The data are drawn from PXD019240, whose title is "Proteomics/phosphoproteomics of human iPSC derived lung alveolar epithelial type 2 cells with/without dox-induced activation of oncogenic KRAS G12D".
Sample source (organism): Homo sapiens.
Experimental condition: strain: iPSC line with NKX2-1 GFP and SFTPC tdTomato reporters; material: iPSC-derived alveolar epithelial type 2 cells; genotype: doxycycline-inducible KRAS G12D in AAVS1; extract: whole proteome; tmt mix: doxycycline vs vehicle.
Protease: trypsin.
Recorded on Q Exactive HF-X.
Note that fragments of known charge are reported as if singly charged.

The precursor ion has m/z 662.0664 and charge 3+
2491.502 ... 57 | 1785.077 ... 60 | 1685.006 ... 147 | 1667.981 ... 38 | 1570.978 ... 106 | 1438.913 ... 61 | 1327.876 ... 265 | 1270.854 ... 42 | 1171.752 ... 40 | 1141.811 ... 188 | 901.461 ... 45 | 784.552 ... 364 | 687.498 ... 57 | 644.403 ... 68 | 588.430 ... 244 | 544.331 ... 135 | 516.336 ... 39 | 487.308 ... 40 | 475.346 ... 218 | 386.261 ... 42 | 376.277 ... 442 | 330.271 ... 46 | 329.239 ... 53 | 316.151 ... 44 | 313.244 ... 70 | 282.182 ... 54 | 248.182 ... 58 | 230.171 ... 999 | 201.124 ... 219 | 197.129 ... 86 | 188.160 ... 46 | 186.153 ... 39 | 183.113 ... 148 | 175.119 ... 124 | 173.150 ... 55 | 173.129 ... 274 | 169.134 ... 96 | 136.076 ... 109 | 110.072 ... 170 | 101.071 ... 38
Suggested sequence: VTVDNQGEK(+229.16)PVLVK(+229.16)
Match confidence: almost certain, 99%
Other possibilities: none in contention
Modified residues: a TMT 6/10/11-plex tag on K9 and a TMT 6/10/11-plex tag on K14
Calculated monoisotopic mass: 1983.1770 Da
Error: +0.2 ppm
Share of listed intensity explained: 77%
Bonds covered: 10 of 13
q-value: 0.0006
Neutral mass: 1983.177 Da
Interpreted peaks:
immonium Q: 101.071
int. PV-CO: 169.134
a2+: 173.129
b2-H2O+: 183.113
int. PV: 197.129
b2+: 201.124
whole tag: 230.171
b3-H2O+: 282.182
int. TVD: 316.151
y1+: 376.277
y2+: 475.346
int. EK(+229.16): 487.308
int. GEK(+229.16): 544.331
y3+: 588.430
y4+: 687.498
y5+: 784.552
y6+: 1141.811
y7+: 1270.854
y8+: 1327.876
y9-NH3+: 1438.913
y11-NH3+: 1667.981
y11+: 1685.006